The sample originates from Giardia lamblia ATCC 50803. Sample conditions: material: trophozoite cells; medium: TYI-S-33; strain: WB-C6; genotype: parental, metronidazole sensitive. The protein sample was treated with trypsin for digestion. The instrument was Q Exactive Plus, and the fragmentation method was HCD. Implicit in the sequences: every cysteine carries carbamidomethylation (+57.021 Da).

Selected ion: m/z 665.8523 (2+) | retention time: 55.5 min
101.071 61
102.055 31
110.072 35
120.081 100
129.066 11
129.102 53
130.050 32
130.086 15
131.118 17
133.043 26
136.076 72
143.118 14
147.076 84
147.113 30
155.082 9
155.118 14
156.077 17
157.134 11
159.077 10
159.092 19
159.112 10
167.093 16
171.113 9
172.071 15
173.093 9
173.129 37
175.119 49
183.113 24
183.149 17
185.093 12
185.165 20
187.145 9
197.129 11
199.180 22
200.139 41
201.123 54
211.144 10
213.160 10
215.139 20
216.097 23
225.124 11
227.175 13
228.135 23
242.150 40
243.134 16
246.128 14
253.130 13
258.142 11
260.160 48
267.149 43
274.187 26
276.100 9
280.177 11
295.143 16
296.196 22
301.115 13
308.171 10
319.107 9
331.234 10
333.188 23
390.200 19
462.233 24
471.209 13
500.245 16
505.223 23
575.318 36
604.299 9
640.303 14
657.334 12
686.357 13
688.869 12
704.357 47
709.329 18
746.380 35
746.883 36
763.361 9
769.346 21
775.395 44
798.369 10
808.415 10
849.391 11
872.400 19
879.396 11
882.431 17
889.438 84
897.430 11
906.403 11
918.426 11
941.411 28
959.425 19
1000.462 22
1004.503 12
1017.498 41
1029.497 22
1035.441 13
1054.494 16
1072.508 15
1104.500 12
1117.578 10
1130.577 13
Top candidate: LSLQNAELESAR (confident)
Mods: none
Monoisotopic mass: 1329.6888 Da
Error: +0.9 ppm
Matched intensity: 28%
Backbone bonds with an ion: 9 of 11
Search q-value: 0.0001
Species: Giardia intestinalis
Fragment ions: immonium Q (101.071); immonium E (102.055); a2 (173.129); y1 (175.119); b2-H2O (183.113); b2 (201.123); b3-H2O (296.196); y3 (333.188); y4 (462.233); y9-H2O 2+ (500.245); y5 (575.318); precursor-NH3 2+ (657.334); y6 (704.357); y7 (775.395); y8 (889.438); y9-NH3 (1000.462); y9 (1017.498); y10 (1130.577)